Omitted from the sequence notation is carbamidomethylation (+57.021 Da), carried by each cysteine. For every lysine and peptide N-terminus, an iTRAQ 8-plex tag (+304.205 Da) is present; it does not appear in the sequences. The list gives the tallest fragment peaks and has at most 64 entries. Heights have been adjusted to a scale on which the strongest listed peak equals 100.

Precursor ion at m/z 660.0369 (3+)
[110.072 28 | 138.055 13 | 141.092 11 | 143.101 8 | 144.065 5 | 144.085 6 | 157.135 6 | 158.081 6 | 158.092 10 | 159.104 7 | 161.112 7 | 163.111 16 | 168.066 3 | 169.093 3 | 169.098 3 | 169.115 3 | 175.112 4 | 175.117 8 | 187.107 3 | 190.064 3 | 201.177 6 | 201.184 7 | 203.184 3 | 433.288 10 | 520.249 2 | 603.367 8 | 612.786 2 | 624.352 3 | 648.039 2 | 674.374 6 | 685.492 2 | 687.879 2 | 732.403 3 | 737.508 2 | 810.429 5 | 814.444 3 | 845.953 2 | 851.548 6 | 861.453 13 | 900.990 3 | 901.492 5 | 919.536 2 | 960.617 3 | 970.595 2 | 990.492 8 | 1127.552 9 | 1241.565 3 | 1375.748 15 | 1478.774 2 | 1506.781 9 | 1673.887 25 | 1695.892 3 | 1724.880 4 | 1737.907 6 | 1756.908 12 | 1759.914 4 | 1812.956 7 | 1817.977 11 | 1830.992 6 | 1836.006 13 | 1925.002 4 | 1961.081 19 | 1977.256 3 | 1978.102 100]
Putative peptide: KNHEEEMLALR
Confidence in the match: 99%
Chemical formula: C71[13C]14H144N24[15N]2O25S
Monoisotopic mass: 1977.0927 Da
Intensity explained: 50%
Observed mass: 1977.089 Da
What each peak is: 175.12 = y(1); 603.37 = y(5); 732.40 = y(6); 861.45 = y(7); 990.49 = y(8); 1127.55 = y(9); 737.51 = b(1); 851.55 = b(2); 1375.75 = b(6); 1506.78 = b(7); 810.43 = b(8)++; 845.95 = b(9)++; 158.09 = y(1)-NH3; 612.79 = y(10)-NH3++; 970.60 = b(3)-H2O; 1673.89 = b(9)-NH3; 960.62 = a(3); 1978.10 = precursor; 110.07 = imm H

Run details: The analysed material came from Mus musculus. Conditions of this sample: genotype: wild type; material: skeletal muscle; extract: bead-bound proteins from SOD1 pull-down. Digestion was done with trypsin. Analysis was carried out on 5800 TOF/TOF.